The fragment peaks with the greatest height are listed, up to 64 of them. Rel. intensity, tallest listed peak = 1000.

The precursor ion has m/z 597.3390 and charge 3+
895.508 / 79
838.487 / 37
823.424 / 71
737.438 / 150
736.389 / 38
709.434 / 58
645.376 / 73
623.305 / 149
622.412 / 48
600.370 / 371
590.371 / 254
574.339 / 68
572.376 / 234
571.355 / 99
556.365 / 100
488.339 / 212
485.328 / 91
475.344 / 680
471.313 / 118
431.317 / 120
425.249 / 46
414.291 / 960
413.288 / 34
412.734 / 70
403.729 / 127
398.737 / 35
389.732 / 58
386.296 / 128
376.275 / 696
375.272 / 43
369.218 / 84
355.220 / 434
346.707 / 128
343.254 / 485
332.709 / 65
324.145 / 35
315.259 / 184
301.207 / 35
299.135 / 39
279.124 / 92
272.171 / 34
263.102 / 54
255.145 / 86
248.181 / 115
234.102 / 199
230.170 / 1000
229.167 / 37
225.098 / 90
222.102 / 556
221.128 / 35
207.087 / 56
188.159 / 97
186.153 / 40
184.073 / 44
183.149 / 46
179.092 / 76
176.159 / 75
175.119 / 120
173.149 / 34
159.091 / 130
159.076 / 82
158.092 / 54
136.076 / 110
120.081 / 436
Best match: [TMT6plex]-LAWHSAGTFDVK[TMT6plex] [99%]
Backbone bonds with an ion: 9 of 11
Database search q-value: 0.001
Measured neutral mass: 1788.995 Da
Order not shown by the fragments: A6-G7, T8-F9
Matched peaks: 376.275 [y_1], 475.344 [y_2], 590.371 [y_3], 838.487 [y_5], 343.254 [b_1], 414.291 [b_2], 600.370 [b_3], 369.218 [b_4^2], 412.734 [b_5^2], 403.729 [b_5-18^2], 315.259 [a_1], 386.296 [a_2], 572.376 [a_3], 895.508 [precursor^2], 159.076 [int(SA)], 207.087 [int(HS-18)], 225.098 [int(HS)], 263.102 [int(FD)], 324.145 [int(WH)], 120.081 [imm(F)], 159.091 [imm(W)], 230.170 [whole tag]

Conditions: The digestion used trypsin. Acquired on Q Exactive with HCD.